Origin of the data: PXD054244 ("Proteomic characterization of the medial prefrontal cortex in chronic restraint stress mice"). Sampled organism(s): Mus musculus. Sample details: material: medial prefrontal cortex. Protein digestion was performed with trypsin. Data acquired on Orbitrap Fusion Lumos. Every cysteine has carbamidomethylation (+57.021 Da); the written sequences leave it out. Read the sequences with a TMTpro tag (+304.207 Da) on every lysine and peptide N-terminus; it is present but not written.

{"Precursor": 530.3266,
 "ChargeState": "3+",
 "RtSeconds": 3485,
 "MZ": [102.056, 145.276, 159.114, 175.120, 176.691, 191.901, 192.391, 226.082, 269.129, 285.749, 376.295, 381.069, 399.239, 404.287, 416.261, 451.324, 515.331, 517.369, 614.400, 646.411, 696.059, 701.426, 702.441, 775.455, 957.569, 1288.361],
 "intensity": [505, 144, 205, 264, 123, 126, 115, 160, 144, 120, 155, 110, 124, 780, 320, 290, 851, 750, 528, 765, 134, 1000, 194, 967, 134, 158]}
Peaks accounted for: 175.120 is y1 | 416.261 is y3 | 515.331 is y4 | 614.400 is y5 | 701.426 is y6 | 404.287 is b1 | 517.369 is b2 | 646.411 is b3 | 775.455 is b4 | 399.239 is y3-17 | 957.569 is b6-18 | 102.056 is imm. E
Best candidate: VIEELSVVLQR - confident, 99%
Chemical formula: C65[13C]7H126N16[15N]2O21; Calculated mass: 1587.9520 Da; Mass error: +3.7 ppm; Backbone bonds with an ion: 9 of 10; Source protein: Arf-GAP with Rho-GAP domain, ANK repeat and PH domain-containing protein 2 (Arap2, Q8BZ05); Protein's organism: Mus musculus